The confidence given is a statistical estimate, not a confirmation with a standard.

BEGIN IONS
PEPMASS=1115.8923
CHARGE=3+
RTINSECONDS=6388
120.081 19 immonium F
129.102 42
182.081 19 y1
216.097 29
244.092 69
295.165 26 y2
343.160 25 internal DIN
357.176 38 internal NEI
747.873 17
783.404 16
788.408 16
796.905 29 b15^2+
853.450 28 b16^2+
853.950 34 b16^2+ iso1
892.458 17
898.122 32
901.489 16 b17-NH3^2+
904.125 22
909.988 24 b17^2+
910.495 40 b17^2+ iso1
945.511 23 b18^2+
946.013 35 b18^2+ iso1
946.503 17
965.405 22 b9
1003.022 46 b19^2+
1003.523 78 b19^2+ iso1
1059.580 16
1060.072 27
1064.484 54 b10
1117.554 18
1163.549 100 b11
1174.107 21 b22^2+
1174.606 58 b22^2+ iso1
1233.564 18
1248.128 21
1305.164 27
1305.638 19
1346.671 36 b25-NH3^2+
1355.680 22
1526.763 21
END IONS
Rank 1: KAAGC(+57.02)DFTNVVKTTVLLADINDFNTVNEIY
Confidence: good, 90%
Mods: carbamidomethylation on C5
Elemental formula: C148H233N37O49S
Precursor mass error: -1.4 ppm
Cleavages seen: 11 of 29
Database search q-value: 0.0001
Neutral mass: 3344.655 Da
Order not fixed by the main ion series: K1-N9, K12-V15, I20-D22, F23-E28

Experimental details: Species: Homo sapiens. The sample: material: frontal cortex; clinical group: Alzheimer's disease. Digested with Lys-N. The spectra come from Orbitrap Eclipse, and fragmentation was by HCD.